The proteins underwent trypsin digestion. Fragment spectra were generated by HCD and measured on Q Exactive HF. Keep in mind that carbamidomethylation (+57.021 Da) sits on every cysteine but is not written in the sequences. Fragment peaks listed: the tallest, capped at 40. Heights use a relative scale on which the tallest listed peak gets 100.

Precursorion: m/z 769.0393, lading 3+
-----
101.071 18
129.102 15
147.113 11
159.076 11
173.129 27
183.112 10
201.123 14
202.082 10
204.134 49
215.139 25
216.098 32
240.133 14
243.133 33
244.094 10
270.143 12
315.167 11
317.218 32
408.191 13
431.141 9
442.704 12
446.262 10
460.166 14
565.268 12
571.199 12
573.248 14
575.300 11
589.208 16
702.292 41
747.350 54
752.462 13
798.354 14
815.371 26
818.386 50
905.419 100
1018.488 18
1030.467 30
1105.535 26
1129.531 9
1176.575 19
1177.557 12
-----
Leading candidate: IESNEEISQVASISAGDEEIGK
Chance of being right: 0.99
PTMs: none | Formula: C95H157N25O41 | Calculated monoisotopic mass: 2304.0969 Da | Cleavages seen: 15 of 21 | Observed mass: 2304.096 Da | Stretches of unproven order: I1-E2, S3-E5, S8-Q9, S12-I13, G16-D17
Assignments:
Q immonium: 101.071
y1-H2O: 129.102
y1: 147.113
int AS: 159.076
int IS-CO: 173.129
int IS-H2O: 183.112
int IS: 201.123
int SN: 202.082
y2: 204.134
a2: 215.139
int SQ: 216.098
b2: 243.133
int NE: 244.094
int SQV: 315.167
y3: 317.218
int GDEE: 431.141
y4: 446.262
int ESNE: 460.166
b5: 573.248
y5: 575.300
b6: 702.292
y7: 747.350
b7-NH3: 798.354
b7: 815.371
y8: 818.386
y9: 905.419
b9: 1030.467
y11: 1105.535
b10: 1129.531
y12: 1176.575